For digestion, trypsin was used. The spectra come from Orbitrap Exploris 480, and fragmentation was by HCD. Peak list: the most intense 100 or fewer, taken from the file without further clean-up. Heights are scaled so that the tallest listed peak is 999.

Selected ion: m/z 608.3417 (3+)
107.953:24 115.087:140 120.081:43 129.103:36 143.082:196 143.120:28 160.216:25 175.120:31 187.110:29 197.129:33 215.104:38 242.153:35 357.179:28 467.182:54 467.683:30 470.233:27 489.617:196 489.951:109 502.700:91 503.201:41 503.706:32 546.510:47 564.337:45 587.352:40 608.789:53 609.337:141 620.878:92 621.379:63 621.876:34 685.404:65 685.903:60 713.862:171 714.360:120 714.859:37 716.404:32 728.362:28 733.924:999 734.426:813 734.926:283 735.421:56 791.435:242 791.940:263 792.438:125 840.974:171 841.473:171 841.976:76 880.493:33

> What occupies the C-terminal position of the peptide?
It is arginine (R).

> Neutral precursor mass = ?
Result 1822.003 Da; calc: (m/z − 1.00728) × 3.

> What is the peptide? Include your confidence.
#1 AAVDPEIARAIELELGR | 99%

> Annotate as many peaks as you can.
175.120	y1
587.352	y5
716.404	y6
564.337	y10^2+
620.878	y11^2+
685.404	y12^2+
733.924	y13^2+
791.435	y14^2+
840.974	y15^2+
143.082	b2
242.153	b3
357.179	b4
115.087	a2
187.110	internal VD-CO
215.104	internal VD
621.379	y11^2+ isotope
621.876	y11^2+ 2nd isotope
685.903	y12^2+ isotope
734.426	y13^2+ isotope
734.926	y13^2+ 2nd isotope
791.940	y14^2+ isotope
792.438	y14^2+ 2nd isotope
841.473	y15^2+ isotope
841.976	y15^2+ 2nd isotope